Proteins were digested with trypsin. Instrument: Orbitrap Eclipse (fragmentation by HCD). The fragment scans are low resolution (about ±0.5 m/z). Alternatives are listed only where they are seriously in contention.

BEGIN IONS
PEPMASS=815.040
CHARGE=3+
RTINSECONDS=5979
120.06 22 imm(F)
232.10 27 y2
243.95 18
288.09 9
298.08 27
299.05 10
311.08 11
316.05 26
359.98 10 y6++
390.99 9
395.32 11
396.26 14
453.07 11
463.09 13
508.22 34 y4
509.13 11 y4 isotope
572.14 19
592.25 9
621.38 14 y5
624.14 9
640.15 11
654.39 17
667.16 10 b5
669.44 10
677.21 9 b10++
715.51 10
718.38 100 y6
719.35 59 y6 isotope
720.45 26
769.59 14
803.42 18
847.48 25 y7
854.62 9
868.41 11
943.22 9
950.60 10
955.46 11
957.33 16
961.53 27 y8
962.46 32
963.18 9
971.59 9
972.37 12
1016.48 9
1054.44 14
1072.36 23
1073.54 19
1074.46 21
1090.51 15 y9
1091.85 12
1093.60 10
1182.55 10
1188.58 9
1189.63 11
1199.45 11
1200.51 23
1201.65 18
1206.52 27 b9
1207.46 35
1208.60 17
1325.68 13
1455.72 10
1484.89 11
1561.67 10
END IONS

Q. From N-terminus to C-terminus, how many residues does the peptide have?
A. A total of 19 residues.

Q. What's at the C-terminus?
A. That is arginine (R).

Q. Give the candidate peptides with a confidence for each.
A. MYRDTFYDNFENEPILYGR [confident]

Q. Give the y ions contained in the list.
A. y2, y4, y5, y6, y7, y8 and y9.